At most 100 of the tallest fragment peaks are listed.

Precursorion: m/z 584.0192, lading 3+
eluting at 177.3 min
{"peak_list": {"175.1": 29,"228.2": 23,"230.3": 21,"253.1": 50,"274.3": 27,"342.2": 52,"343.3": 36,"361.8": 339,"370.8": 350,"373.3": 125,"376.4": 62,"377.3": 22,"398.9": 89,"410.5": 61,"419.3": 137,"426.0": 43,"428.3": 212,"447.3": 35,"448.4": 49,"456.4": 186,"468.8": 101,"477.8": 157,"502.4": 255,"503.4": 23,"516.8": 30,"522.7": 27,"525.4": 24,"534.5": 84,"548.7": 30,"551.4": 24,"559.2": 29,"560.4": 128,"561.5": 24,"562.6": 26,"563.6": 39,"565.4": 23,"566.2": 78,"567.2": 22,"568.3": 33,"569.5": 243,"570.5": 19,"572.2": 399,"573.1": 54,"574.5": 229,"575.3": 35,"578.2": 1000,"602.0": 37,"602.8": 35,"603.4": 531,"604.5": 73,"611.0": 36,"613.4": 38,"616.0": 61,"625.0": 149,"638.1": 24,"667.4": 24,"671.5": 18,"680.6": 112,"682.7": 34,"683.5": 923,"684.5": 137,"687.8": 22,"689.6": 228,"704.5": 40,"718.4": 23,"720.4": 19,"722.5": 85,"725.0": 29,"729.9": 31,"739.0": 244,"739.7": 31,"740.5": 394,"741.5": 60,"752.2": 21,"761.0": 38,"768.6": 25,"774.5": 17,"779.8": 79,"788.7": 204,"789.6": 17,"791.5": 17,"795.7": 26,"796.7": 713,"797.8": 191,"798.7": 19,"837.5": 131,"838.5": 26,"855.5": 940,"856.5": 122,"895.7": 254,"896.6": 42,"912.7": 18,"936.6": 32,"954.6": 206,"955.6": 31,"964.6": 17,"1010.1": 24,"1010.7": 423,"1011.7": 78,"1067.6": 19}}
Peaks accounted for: y1 175.1, y2 274.3, y6-H2O++ 361.8, y6++ 370.8, y3 373.3, b5++ 398.9, y7-H2O++ 419.3, y7++ or a2 428.3, b6++ 448.4, b2 456.4, y8-H2O++ 468.8, y8++ 477.8, y4 502.4, y4 isotope 503.4, y9++ 534.5, b3 569.5, b3 isotope 570.5, b8++ 574.5, precursor-H2O+++ 578.2, y5 603.4, y5 isotope 604.5, b9++ 625.0, b10-H2O++ 680.6, b4 683.5, b4 isotope 684.5, b10++ 689.6, y12++ 704.5, y6-H2O 722.5, b11++ 739.0, y6 740.5, y6 isotope 741.5, b12++ 788.7, b5 796.7, b5 isotope 797.8, y7-H2O 837.5, y7 855.5, y7 isotope 856.5, b6 895.7, b6 isotope 896.6, y8 954.6, y8 isotope 955.6, b7 1010.7, b7 isotope 1011.7, y9 1067.6
First choice: (tmt)-LLLNLVDHTEVVR [99%]
Mods: a TMT 6/10/11-plex tag on the N-terminus | Share of listed intensity explained: 81% | Bond coverage: 12 of 12 | Species: Homo sapiens | Neutral mass: 1749.036 Da | Stretches of unproven order: none

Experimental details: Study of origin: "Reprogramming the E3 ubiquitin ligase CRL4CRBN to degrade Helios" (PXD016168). The specimen is from Homo sapiens. Sample details: run type: fraction series; strain: Jurkat; material: cells; health: T-cell acute lymphoblastic leukemia cell line; time: 4 hours; tmt channels: vehicle (DMSO) x3, ALV1 1 µM, ALV2 1 µM; fraction: 24. The protease used was trypsin. Instrument: Orbitrap Fusion Lumos, CID. The fragment scans are low resolution (about ±0.5 m/z).